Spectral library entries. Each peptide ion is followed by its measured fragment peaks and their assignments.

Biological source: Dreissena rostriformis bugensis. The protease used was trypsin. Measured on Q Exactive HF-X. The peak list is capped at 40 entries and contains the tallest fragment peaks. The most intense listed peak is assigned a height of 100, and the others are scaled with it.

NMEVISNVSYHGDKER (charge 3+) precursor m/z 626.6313
	102.06;15% <E immonium>
	104.05;19% <M immonium>
	110.07;30% <H immonium>
	120.08;18%
	129.10;48%
	136.08;24% <Y immonium>
	147.11;19%
	153.07;16%
	170.09;100%
	173.13;30% <int IS-CO>
	175.12;48% <y1>
	185.17;18%
	195.09;16% <int HG>
	201.12;38% <int IS>
	202.08;21% <int SN>
	218.10;72% <a2>
	229.06;26% <b2-NH3>
	229.12;23% <int EV>
	246.09;75% <b2>
	261.09;18% <int ME>
	375.13;58% <b3>
	414.27;77%
	432.25;37% <y3>
	496.23;15% <y8^2>
	527.26;19%
	595.32;26%
	602.79;19% <y10^2>
	604.30;47% <y5>
	646.30;85% <y11^2>
	702.85;50% <y12^2>
	741.36;51% <y6>
	746.40;17%
	752.38;24% <y13^2>
	752.88;26%
	808.39;15% <y14-NH3^2>
	816.91;21% <y14^2>
	904.43;34% <y7>
	991.46;86% <y8>
	1090.52;16% <y9>
	1291.60;37% <y11>
Confidence: almost certain

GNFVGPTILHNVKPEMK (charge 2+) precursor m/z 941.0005
	110.07;28% <H immonium>
	120.08;51% <F immonium>
	126.06;24%
	129.10;40% <y1-H2O>
	138.05;27%
	159.09;31%
	168.06;16%
	172.07;57% <b2>
	175.12;19%
	204.09;40%
	210.03;15%
	227.10;20% <int PE>
	261.09;15%
	272.17;16%
	274.12;16%
	278.15;20% <y2>
	319.14;100% <b3>
	344.13;26%
	362.14;16%
	410.88;27%
	410.95;18%
	430.21;17%
	469.24;15%
	504.25;74% <y4>
	632.34;21% <y5>
	703.89;24% <y12^2>
	732.40;53% <y13^2>
	781.94;16% <y14^2>
	782.44;22% <y14^2 isotope>
	832.46;17%
	845.45;20% <y7>
	923.41;15%
	982.52;30% <y8>
	1086.43;14%
	1095.60;27% <y9>
	1406.78;28% <y12>
	1419.58;20%
	1420.56;22%
	1463.79;44% <y13>
	1464.81;25%
Confidence: highly likely

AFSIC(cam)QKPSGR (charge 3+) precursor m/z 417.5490
	110.07;16%
	120.08;100% <F immonium>
	129.10;37%
	130.09;8%
	133.04;20% <C(cam) immonium>
	136.08;13%
	147.11;13%
	173.13;42% <int SI-CO>
	175.12;22% <y1>
	178.06;10%
	191.12;58% <a2>
	199.18;7%
	201.12;10% <int SI>
	219.11;10% <b2>
	235.12;7%
	239.15;4%
	240.13;7%
	248.16;6%
	274.19;5%
	289.10;16% <int C(cam)Q>
	298.18;5%
	303.21;6%
	307.19;6%
	319.17;4% <y3>
	361.15;6% <int SIC(cam)>
	387.27;11%
	399.19;6%
	407.70;5% <y7-H2O^2>
	408.19;7% <y7-NH3^2>
	464.24;4%
	473.25;7% <y8^2>
	498.30;9%
	516.32;11%
	516.77;16% <y9^2>
	544.32;23% <y5>
	613.37;10%
	655.35;5% <y6-NH3>
	672.38;20% <y6>
	738.37;4%
	832.41;34% <y7>
Confidence: almost certain

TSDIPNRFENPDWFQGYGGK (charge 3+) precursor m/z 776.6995
	101.07;17% <Q immonium>
	120.08;41% <F immonium>
	129.10;39% <y1-H2O>
	136.08;25% <Y immonium>
	147.11;22% <y1>
	159.09;32% <W immonium>
	161.09;28% <a2>
	175.12;29%
	189.09;36% <b2>
	200.14;45%
	213.09;21% <int PD>
	233.17;19%
	255.15;18%
	261.16;75% <y3>
	272.17;20%
	285.12;23%
	303.13;61%
	388.22;28%
	424.22;18% <y4>
	481.24;57% <y5>
	592.27;30% <y6-NH3>
	609.30;20% <y6>
	644.32;24% <int PNRFE>
	648.32;24%
	667.39;19%
	755.41;32%
	756.37;37% <y7>
	758.36;54% <int PNRFEN>
	761.40;20%
	768.44;25%
	889.45;24%
	942.44;41% <y8>
	947.94;25% <y16-NH3^2>
	956.45;100% <y16^2>
	970.44;45%
	1017.52;17%
	1059.52;17%
	1154.54;28% <y10>
	1173.57;26%
	1282.68;23%
Confidence: highly likely

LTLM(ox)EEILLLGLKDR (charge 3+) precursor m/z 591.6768
	104.05;15% <M immonium>
	120.08;21%
	129.10;26%
	136.08;14%
	142.12;17%
	169.13;14%
	175.12;43% <y1>
	180.10;21%
	187.14;70% <a2>
	197.13;25% <b2-H2O>
	199.18;13%
	215.14;35% <b2>
	243.13;11% <int EI>
	261.13;13% <int LM(ox)>
	277.08;15% <int M(ox)E>
	301.52;12%
	310.21;13% <b3-H2O>
	351.22;10% <y6^2>
	406.13;21% <int M(ox)EE>
	407.26;24%
	410.02;13%
	418.24;18% <y3>
	519.21;17% <int LM(ox)EE>
	520.35;16%
	563.39;11%
	588.35;100% <y5>
	632.29;11%
	649.89;20% <y11^2>
	691.41;10% <y12-CH4SO^2>
	691.91;10% <y12-CH4SO^2 isotope>
	701.43;70% <y6>
	723.40;17% <y12^2>
	814.52;59% <y7>
	828.41;11% <b7-H2O>
	846.42;12% <b7>
	927.60;43% <y8>
	1040.68;21% <y9>
	1169.73;12% <y10>
	1298.75;18% <y11>
	1299.77;11%
Confidence: almost certain